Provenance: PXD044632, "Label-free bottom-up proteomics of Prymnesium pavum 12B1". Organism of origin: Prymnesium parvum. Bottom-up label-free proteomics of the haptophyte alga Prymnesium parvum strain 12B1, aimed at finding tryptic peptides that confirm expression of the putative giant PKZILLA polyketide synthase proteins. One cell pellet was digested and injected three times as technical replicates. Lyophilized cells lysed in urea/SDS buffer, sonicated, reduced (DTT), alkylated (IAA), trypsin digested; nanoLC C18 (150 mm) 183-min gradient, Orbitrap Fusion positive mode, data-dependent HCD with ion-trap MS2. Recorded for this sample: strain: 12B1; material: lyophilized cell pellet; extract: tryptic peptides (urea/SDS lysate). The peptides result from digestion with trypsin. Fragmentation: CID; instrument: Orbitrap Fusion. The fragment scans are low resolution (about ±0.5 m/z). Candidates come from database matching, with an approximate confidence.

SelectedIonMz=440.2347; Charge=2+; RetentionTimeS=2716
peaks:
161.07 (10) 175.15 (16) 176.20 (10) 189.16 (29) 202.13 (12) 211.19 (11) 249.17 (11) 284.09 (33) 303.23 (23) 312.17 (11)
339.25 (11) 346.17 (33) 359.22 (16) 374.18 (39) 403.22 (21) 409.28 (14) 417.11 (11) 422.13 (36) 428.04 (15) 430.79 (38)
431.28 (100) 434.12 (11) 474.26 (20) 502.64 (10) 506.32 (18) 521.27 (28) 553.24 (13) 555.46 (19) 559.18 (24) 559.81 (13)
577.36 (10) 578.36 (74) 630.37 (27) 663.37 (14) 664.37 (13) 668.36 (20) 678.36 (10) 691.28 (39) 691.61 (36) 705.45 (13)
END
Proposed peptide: TSLGFAGAR
ID confidence: almost certain, 99%
PTMs: none
Formula: C38H62N12O12
Precursor mass error: -7.0 ppm
Share of listed intensity explained: 49%
Bond coverage: 6 of 8
Species: Prymnesium parvum
Fragment matches: 431.28 is parent-H2O²⁺ | 578.36 is y6 | 691.28 is y7 | 374.18 is y4 | 346.17 is y7²⁺ | 189.16 is b2 | 521.27 is y5 | 303.23 is y3 | 506.32 is b5 | 359.22 is b4 | 175.15 is y1 | 705.45 is b8 | 577.36 is b6 | 161.07 is a2